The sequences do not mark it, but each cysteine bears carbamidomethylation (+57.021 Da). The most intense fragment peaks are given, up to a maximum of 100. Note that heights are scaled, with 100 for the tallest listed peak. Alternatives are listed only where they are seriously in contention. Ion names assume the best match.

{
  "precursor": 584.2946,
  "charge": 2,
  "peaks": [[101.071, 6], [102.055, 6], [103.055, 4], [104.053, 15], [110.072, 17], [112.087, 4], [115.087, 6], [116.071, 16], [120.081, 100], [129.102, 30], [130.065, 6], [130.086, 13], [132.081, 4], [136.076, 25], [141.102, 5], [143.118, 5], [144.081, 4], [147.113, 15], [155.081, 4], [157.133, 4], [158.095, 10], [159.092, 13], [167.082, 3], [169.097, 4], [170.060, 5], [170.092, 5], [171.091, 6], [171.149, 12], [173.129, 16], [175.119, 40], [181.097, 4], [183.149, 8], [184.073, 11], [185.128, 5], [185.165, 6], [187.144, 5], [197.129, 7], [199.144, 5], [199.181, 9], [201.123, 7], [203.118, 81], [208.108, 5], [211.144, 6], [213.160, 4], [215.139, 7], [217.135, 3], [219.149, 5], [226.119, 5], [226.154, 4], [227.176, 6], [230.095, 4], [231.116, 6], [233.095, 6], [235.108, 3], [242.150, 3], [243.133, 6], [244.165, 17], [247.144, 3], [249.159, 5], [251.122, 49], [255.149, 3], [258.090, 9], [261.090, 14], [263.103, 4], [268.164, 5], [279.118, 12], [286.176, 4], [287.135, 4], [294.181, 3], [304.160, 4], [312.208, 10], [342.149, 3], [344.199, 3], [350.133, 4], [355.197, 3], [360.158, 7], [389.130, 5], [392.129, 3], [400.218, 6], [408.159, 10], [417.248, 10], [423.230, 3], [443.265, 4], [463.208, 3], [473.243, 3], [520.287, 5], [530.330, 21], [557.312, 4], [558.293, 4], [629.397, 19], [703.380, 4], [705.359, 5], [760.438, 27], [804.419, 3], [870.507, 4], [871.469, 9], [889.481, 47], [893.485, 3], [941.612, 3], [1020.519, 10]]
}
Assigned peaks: 175.119 y1+ +R | 304.160 y2+ +E | 417.248 y3+ +L | 530.330 y4+ +I | 629.397 y5+ +V | 760.438 y6+ +M | 889.481 y7+ +E | 1020.519 y8+ +M | 279.118 b2+ +FM | 408.159 b3+ +E | 158.095 y1-NH3+ | 287.135 y2-NH3+ | 400.218 y3-NH3+ | 871.469 y7-H2O+ | 251.122 a2+ | 342.149 EMV-H2O internal | 344.199 MVI internal | 360.158 EMV internal | 392.129 MEM internal | 473.243 EMVI internal | 102.055 Imm-E | 104.053 Imm-M | 112.087 Imm-R-NH3 | 120.081 Imm-F
Best hit: FMEMVILER (prob. 0.90)
PTMs: none
Mass error: -7.0 ppm
Matched intensity: 42%
Protein match: Bystin (NCU08323, Q7SA65)
Residues: 268-276
Order not fixed by the main ion series: none

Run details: The sample material stems from Neurospora crassa. Recorded for this sample: strain: FGSC 2489; genotype: wild type; medium: Vogel's salts, pre-grown on 2% sucrose; treatment: glucomannodextrins; dose: 2 mM; time: 2 minute. Digestion: trypsin. Spectra from Q Exactive.